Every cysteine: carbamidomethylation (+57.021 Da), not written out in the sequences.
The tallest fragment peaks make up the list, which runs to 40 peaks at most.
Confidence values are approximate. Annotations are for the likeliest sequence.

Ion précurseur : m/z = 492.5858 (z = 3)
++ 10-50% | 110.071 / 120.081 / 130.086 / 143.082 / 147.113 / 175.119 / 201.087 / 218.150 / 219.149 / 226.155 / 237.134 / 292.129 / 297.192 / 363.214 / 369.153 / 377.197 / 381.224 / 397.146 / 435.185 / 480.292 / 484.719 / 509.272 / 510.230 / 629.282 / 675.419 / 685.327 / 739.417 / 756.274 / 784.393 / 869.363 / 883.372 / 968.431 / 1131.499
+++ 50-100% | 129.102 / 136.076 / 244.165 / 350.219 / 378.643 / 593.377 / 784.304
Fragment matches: 147.113 = y1 +K, 244.165 = y2 +P, 381.224 = y3 +H, 480.292 = y4 +V, 593.377 = y5 +L, 297.192 = y5 2+, 397.146 = b4, 510.230 = b5 +L, 784.304 = b8 +CGG, 883.372 = b9 +V, 129.102 = y1-H2O, 130.086 = y1-NH3, 226.155 = y2-H2O, 363.214 = y3-H2O, 675.419 = y6-NH3, 369.153 = a4, 350.219 = internal LVH, 110.071 = imm(H)
Match: N(+0.98)GSHLCGGVLVHPK
Confidence: confident, 99%
Theoretical neutral mass: 1474.7351 Da | Error: +0.3 ppm | Matched intensity: 54% | Bonds covered: 8 of 13 | Precursor neutral mass: 1474.736 Da

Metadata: The specimen is from Homo sapiens. Recorded for this sample: clinical group: histologically normal; time: adult; material: natural killer cells; extract: SDS-PAGE gel protein fractionation; method: gel fractionation, LTQ Orbitrap Elite; fraction: 18. The protein sample was treated with trypsin for digestion. Ion dissociation was performed by HCD.